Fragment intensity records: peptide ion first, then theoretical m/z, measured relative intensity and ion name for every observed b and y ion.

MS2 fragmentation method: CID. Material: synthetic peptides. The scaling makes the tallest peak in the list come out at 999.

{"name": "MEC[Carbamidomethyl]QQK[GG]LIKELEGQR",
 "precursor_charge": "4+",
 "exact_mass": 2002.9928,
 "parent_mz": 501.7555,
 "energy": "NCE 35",
 "MZ": [175.119,180.603,245.124,261.090,301.666,303.178,324.854,360.199,362.549,366.188,421.121,430.235,443.261,460.192,468.232,485.947,486.777,489.242,516.734,528.634,543.319,549.180,573.276,581.977,602.326,610.634,624.991,637.323,664.388,677.238,701.844,728.418,731.368,758.387,792.447,859.463],
 "relInt": [20,10,10,110,20,10,10,230,20,10,70,150,90,70,50,60,230,220,50,30,300,110,30,999,60,20,180,20,160,50,70,30,60,50,20,10],
 "assignment": ["y1","y3^2+","y4^2+","b2","y5^2+","y2","y8^3+","y3","y9^3+","y6^2+","b3","y7^2+","y10^3+","b6^2+","b10^3+","y11^3+","y8^2+","y4","b7^2+","y12^3+","y9^2+","b4","b8^2+","y13^3+","y5","b14^3+","y14^3+","b9^2+","y10^2+","b5","b10^2+","y11^2+","y6","b11^2+","y12^2+","y7"]}

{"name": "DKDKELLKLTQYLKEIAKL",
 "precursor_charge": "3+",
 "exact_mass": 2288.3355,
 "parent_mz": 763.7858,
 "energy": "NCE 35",
 "MZ": [244.129,260.197,331.234,359.156,407.773,421.735,444.318,485.782,487.251,489.305,542.324,553.334,573.361,592.848,603.858,616.294,656.877,660.400,701.456,724.448,729.378,738.409,780.990,794.951,814.540,837.532,842.462,858.998,902.053,923.520,966.101,970.557,977.603,980.062,1015.580,1023.614,1079.628,1083.641,1087.662,1105.662,1184.688,1206.709,1312.747,1319.793,1588.895,1674.056],
 "relInt": [42,62,52,62,21,21,31,52,62,31,83,31,94,114,52,104,208,114,229,94,198,125,73,520,94,156,208,167,250,167,239,104,125,427,999,750,187,62,31,83,42,62,10,31,10,21],
 "assignment": ["b2","y2","y3","b3","y7^2+","b7^2+","y4","b8^2+","b4","y8^2+","b9^2+","y9^2+","y5","b10^2+","y10^2+","b5","b11^2+","y11^2+","y6","y12^2+","b6","b12^2+","y13^2+","b13^2+","y7","y14^2+","b7","b14^2+","y15^2+","b15^2+","y16^2+","b8","y8","b16^2+","b17^2+","y17^2+","b18^2+","b9","y18^2+","y9","b10","y10","b11","y11","b13","y14"]}

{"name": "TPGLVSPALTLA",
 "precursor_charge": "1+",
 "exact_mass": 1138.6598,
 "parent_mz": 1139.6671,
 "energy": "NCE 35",
 "MZ": [369.213,417.271,468.282,555.314,585.361,652.366,672.393,723.404,771.461,836.488,884.545,937.535,941.567,1038.619,1050.619],
 "relInt": [20,20,70,70,380,40,290,120,30,500,30,480,170,60,999],
 "assignment": ["b4","y4","b5","b6","y6","b7","y7","b8","y8","b9","y9","b10","y10","y11","b11"]}

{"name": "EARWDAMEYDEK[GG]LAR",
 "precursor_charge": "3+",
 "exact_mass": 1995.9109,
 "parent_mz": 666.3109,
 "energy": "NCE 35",
 "MZ": [201.087,246.156,272.137,301.193,329.651,357.188,359.240,365.714,423.227,430.690,495.211,504.759,543.267,569.280,576.743,601.378,634.801,658.294,670.319,698.777,727.833,729.331,730.421,819.846,820.872,845.448,860.372,876.388,898.923,911.907,934.441,989.415,1008.511,1137.553,1152.478,1267.505,1268.594,1396.547],
 "relInt": [10,400,30,60,10,90,519,150,180,70,350,779,110,180,110,619,340,460,10,40,30,460,719,110,110,999,709,240,40,390,40,949,609,190,250,140,100,110],
 "assignment": ["b2","y2","b4^2+","y4^2+","b5^2+","b3","y3","y5^2+","y6^2+","b7^2+","b8^2+","y7^2+","b4","y8^2+","b9^2+","y4","y9^2+","b5","y10^2+","b11^2+","y11^2+","b6","y5","b12^2+","y12^2+","y6","b7","b13^2+","y13^2+","b14^2+","y14^2+","b8","y7","y8","b9","b10","y9","b11"]}

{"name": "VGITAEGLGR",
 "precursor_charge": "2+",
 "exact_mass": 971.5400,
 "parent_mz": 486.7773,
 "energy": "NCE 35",
 "MZ": [157.097,175.119,232.140,270.181,345.224,352.190,371.229,402.246,408.732,437.243,442.266,531.289,571.309,602.326,628.330,703.373,741.414,798.436,816.457,873.479],
 "relInt": [20,20,140,120,60,30,140,460,340,20,190,559,170,619,30,999,80,30,90,130],
 "assignment": ["b2","y1","y2","b3","y3","y7^2+","b4","y4","y8^2+","y9^2+","b5","y5","b6","y6","b7","y7","b8","b9","y8","y9"]}

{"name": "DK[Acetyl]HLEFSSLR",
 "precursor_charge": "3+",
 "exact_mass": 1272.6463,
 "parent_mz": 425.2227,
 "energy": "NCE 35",
 "MZ": [175.119,188.121,212.103,231.637,268.645,286.140,288.203,305.171,333.166,369.693,375.235,406.701,450.217,462.267,493.733,494.764,536.283,550.275,579.817,609.336,665.325,738.378,812.394],
 "relInt": [120,20,10,110,70,90,330,420,879,60,749,999,380,989,120,90,160,70,50,919,509,30,80],
 "assignment": ["y1","y3^2+","b3^2+","y4^2+","b4^2+","b2","y2","y5^2+","b5^2+","y6^2+","y3","b6^2+","b7^2+","y4","b8^2+","y8^2+","b4","b9^2+","y9^2+","y5","b5","y6","b6"]}